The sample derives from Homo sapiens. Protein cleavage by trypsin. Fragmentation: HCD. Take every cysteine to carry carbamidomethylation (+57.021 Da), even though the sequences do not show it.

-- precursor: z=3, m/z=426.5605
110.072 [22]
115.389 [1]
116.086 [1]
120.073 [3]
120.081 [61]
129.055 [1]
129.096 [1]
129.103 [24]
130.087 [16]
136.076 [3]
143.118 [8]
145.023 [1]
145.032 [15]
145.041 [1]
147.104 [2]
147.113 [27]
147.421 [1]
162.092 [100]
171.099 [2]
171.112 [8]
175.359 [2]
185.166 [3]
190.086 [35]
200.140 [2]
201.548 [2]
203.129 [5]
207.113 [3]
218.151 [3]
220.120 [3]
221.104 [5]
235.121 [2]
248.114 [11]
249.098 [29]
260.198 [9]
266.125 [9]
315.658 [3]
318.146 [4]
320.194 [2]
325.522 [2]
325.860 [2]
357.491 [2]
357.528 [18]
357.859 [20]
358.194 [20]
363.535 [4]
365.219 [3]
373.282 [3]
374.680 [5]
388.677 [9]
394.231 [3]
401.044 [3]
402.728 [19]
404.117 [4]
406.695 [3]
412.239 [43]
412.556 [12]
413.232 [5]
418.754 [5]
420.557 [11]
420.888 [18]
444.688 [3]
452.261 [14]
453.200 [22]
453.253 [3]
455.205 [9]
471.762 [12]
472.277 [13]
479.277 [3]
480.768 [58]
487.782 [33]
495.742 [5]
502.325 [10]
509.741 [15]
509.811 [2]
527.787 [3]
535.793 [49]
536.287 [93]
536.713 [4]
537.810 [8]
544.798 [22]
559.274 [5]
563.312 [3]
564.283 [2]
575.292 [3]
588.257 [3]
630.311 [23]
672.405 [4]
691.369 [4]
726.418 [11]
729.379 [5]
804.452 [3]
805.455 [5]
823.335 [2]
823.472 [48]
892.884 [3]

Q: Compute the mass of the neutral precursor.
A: 1276.660 Da, from (m/z − 1.00728) × 3.

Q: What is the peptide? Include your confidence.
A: (+42.01)-FQHPSHELLK
Estimated confidence: confident, 99%

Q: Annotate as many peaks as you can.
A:
ion	m/z
y1 +K	147.113
y2 +L	260.198
y3 +L	373.282
y4 +E	502.325
y5^2+ +H	320.194
y6 +S	726.418
y7 +P	823.472
y7^2+	412.239
y8^2+ +H	480.768
y9^2+ +Q	544.798
y9^3+	363.535
b1 +(+42.01)-F	190.086
b2 +Q	318.146
b3 +H	455.205
b6^2+ +PSH	388.677
b7^2+ +E	453.200
b8^2+ +L	509.741
y1-H2O	129.103
y1-NH3	130.087
y7-H2O	805.455
y8-H2O^2+	471.762
y9-H2O^2+	535.793
y9-NH3^2+	536.287
b7-NH3^2+	444.688
a1	162.092
parent-H2O^3+	420.557
parent-NH3^3+	420.888
int HP	235.121
int QH	266.125
int PSHEL	564.283
Imm-H	110.072
Imm-F	120.081